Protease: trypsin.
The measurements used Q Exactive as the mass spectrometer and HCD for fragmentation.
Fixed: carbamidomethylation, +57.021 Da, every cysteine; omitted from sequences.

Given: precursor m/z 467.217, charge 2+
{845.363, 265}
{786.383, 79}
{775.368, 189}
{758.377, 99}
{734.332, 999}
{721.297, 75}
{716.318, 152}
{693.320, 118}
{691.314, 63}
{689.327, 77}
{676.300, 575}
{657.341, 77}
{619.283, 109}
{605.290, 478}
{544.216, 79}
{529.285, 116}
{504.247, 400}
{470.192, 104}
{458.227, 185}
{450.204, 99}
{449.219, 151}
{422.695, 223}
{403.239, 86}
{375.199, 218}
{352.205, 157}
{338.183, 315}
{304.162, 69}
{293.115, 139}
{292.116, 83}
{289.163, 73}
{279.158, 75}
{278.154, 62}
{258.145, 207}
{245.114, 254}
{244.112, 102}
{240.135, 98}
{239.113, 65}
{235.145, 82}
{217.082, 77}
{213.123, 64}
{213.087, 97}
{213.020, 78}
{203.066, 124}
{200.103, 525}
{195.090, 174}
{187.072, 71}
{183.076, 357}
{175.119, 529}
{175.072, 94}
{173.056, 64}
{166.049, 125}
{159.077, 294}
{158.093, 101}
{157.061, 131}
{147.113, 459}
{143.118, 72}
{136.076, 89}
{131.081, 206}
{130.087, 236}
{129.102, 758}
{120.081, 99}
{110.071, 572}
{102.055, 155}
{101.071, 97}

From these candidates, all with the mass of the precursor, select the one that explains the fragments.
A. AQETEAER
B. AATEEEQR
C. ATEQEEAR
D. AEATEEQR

Selected: A, AQETEAER. Matched b and y ions by option: 7 for A, 1 for B, 3 for C and 1 for D.

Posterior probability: 0.99
Assigned peaks: 101.071 immonium Q | 102.055 immonium E | 158.093 y1-NH3 | 175.119 y1 | 183.076 b2-NH3 | 200.103 b2 | 244.112 y4-NH3++ | 304.162 y2 | 375.199 y3 | 422.695 y7-H2O++ | 504.247 y4 | 605.290 y5 | 716.318 y6-H2O | 734.332 y6 | 845.363 y7-NH3